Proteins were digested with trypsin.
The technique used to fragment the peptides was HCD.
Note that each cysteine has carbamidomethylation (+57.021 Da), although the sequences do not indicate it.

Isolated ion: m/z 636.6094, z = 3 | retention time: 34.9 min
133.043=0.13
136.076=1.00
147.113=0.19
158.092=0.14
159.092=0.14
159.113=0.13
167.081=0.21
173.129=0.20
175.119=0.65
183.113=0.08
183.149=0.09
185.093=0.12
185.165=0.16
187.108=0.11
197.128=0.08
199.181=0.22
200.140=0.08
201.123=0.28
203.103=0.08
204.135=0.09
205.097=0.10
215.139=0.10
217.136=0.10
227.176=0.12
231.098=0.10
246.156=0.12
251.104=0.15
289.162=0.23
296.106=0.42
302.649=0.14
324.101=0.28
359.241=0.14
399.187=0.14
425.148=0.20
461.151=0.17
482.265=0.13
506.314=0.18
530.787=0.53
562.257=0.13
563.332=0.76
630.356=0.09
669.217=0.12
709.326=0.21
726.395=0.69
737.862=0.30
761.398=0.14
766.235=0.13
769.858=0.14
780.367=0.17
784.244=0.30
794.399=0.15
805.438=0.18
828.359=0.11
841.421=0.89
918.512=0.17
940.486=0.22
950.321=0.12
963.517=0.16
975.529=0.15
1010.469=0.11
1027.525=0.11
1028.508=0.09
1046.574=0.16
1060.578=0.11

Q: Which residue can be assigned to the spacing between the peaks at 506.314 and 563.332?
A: The gap is 57.018, which matches glycine (G), residue mass 57.021.

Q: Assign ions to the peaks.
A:
175.119	y1
246.156	y2
359.241	y3
506.314	y4
563.332	y5
726.395	y6
841.421	y7
940.486	y8
1027.525	y9
324.101	b2
425.148	b3
669.217	b5
784.244	b6
158.092	y1-NH3
766.235	b6-H2O
950.321	b8-H2O
133.043	a1
296.106	a2
159.113	int SV-CO
167.081	int PS-H2O
185.093	int PS
187.108	int SV
203.103	int TE-CO
205.097	int GF
231.098	int TE
399.187	int DPSV
461.151	int TEDD
136.076	imm Y

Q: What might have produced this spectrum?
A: CYTEDDPSVDYGFLAR [near certain, 99%]

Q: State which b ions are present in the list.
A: b2, b3, b5 and b6.